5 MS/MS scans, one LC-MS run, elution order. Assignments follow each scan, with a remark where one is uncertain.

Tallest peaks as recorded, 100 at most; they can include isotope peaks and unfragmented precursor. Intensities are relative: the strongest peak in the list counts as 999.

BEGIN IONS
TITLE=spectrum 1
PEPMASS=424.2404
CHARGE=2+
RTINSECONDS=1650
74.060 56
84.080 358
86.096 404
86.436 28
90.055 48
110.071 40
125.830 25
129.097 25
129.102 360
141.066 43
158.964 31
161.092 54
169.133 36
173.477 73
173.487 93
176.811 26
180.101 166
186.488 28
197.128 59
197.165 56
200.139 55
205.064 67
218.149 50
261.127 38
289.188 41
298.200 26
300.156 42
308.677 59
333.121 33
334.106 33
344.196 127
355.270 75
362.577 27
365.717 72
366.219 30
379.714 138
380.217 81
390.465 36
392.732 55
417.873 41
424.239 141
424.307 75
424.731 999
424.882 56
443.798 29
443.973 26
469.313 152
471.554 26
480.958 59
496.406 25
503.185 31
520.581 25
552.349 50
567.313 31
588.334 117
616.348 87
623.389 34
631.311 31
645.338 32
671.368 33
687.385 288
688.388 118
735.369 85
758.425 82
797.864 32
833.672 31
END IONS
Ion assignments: 84.080 imm. K-NH3; 86.096 imm. L/I; 90.055 y1; 161.092 y2; 200.139 b2; 308.677 b6(2+); 344.196 b7(2+); 379.714 b8(2+); 380.217 b8(2+)+i; 424.239 precursor(2+); 469.313 b5; 552.349 b6-CH4SO; 616.348 b6; 623.389 b7-CH4SO; 687.385 b7; 688.388 b7+i; 758.425 b8
Interpretation: KAVLGM(ox)AAA
How sure: medium, 80%

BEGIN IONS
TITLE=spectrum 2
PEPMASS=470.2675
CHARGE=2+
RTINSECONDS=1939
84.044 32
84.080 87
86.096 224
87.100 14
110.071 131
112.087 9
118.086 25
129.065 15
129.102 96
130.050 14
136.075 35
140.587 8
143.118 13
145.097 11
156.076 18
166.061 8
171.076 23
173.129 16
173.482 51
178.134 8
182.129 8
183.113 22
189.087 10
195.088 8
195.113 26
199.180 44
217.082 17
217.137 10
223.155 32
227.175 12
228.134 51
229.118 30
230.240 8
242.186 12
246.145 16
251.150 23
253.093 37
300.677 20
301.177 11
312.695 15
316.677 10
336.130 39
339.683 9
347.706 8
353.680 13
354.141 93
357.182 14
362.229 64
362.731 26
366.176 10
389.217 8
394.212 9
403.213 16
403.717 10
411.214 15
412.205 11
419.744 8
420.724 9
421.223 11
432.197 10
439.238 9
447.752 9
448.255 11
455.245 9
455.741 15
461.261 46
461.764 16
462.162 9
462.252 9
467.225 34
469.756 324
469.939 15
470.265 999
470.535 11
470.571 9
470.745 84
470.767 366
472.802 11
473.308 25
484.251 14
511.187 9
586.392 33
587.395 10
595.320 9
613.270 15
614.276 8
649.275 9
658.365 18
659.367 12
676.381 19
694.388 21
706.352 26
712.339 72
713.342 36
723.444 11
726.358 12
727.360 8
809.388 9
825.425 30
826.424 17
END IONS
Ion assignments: 84.044 imm. Q-NH3; 84.080 imm. K-NH3; 86.096 imm. L/I; 87.100 imm. L/I+i; 110.071 imm. H; 118.086 y1; 189.087 a2; 217.082 b2; 228.134 y2-H2O; 229.118 y2-NH3; 246.145 y2; 336.130 b3-H2O; 354.141 b3; 362.229 y6(2+); 362.731 y6(2+)+i; 366.176 DHI internal; 403.213 b7-NH3(2+); 403.717 b7-NH3(2+)+i; 419.744 y7(2+); 461.261 precursor-H2O(2+); 461.764 precursor-H2O(2+)+i; 467.225 b4; 470.265 precursor(2+); 473.308 y4; 586.392 y5; 587.395 y5+i; 595.320 b5; 676.381 b6-H2O; 694.388 b6; 723.444 y6
Interpretation: TDHIKVQV
How sure: fairly high, 95%
PTMs: none | Protein match: PIN2/TERF1-interacting telomerase inhibitor 1 (PINX1, Q96BK5) | Position in protein: 53-60 | Species: Homo sapiens

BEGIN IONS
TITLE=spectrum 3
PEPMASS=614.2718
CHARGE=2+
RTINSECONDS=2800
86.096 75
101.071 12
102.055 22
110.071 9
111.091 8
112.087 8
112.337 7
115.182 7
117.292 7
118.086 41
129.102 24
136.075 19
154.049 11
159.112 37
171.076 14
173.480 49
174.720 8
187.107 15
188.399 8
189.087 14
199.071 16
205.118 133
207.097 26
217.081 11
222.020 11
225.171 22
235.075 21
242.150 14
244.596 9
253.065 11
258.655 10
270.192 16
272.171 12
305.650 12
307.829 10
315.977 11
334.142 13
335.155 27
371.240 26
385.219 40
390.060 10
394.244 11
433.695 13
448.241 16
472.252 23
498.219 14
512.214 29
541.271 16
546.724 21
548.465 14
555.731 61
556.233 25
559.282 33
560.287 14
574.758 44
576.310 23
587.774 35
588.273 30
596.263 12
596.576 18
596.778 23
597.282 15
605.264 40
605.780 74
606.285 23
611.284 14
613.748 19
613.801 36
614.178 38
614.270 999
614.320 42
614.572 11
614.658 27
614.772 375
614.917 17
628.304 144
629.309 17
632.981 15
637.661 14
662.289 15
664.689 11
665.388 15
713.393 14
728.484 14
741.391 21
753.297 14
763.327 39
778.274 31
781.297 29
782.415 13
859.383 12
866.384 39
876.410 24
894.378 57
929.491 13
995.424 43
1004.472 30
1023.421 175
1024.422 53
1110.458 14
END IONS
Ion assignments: no ion series assigned
Interpretation: unidentified

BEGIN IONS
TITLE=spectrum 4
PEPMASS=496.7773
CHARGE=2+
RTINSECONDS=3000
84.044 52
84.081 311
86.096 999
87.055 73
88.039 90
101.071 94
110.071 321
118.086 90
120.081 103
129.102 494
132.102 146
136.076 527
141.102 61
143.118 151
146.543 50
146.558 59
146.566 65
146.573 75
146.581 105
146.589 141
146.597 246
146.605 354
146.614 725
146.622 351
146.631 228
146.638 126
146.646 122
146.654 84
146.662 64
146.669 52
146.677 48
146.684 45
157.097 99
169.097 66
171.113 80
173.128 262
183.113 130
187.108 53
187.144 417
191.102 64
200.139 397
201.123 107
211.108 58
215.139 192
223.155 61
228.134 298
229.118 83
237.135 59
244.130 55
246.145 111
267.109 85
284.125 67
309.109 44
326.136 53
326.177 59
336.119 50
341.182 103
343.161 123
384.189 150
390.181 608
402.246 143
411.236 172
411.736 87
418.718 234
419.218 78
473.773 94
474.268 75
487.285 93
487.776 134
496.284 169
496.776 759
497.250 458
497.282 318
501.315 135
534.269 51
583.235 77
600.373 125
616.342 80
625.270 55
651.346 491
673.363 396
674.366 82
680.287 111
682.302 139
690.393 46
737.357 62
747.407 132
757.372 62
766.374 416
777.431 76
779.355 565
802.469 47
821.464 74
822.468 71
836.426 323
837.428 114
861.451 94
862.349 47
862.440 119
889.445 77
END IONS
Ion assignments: 84.081 imm. K-NH3; 86.096 imm. L/I; 87.055 imm. N; 132.102 y1; 228.134 y2-H2O; 229.118 y2-NH3; 246.145 y2; 487.285 b5; 487.776 precursor-H2O(2+); 496.776 precursor(2+); 497.282 precursor(2+)+i; 600.373 b6; 747.407 b7; 861.451 b8
Interpretation: KTLGSLM(ox)NI
How sure: low, 50%
Could also be: GISTKLM(ox)NI - very low, 20%
More than one peptide fits the precursor and some of the fragments.

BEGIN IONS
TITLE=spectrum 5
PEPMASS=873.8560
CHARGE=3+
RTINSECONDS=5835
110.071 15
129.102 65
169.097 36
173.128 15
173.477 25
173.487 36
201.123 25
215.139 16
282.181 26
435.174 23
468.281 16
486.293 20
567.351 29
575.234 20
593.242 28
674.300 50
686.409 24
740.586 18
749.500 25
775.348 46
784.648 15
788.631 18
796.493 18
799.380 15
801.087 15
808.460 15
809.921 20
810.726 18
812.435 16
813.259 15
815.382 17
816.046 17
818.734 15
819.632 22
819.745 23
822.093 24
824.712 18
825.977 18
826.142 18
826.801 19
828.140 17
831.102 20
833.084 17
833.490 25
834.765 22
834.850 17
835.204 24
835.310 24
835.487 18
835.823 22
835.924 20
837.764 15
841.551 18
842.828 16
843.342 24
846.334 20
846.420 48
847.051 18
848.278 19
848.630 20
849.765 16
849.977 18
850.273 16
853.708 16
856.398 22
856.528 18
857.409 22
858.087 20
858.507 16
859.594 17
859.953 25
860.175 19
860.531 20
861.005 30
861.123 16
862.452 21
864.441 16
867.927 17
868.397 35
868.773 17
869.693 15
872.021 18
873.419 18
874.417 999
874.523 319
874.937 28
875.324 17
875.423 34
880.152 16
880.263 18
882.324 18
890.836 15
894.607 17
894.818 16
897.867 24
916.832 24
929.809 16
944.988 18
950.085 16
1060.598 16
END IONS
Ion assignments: no ion series assigned
Interpretation: no peptide assigned

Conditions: Species: Homo sapiens. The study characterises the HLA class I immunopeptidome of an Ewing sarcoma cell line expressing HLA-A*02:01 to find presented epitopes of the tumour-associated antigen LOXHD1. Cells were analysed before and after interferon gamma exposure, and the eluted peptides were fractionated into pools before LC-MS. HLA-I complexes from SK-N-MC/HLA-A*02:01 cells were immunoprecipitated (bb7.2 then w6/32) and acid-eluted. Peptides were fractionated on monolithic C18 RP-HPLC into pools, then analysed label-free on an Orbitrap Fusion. The peptides were not produced by a protease digestion step. Data were collected with HCD fragmentation on Orbitrap Fusion.